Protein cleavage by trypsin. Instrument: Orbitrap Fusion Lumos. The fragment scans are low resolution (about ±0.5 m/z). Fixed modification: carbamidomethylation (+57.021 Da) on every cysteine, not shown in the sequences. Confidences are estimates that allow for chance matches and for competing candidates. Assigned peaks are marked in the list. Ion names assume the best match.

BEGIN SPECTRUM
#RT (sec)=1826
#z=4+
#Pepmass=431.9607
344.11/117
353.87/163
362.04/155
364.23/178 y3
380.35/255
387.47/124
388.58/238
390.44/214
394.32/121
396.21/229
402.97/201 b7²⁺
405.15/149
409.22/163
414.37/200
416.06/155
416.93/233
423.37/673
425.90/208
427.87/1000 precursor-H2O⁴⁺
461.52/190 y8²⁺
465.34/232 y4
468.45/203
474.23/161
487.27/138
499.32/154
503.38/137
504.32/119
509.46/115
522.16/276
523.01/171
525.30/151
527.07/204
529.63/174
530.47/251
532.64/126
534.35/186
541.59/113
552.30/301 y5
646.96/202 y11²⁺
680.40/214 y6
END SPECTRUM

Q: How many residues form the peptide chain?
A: The peptide has 15 residues.

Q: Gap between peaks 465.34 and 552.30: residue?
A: It works out to 86.96, which fits serine (S) (residue mass 87.03).

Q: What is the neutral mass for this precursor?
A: The value is 1723.814 Da, the product of (m/z − 1.00728) and 4.

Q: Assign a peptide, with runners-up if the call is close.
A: CGSKAYHLQKSTCGK (confidence 99%)

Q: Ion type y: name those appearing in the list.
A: y3, y4, y5, y6, y8 and y11.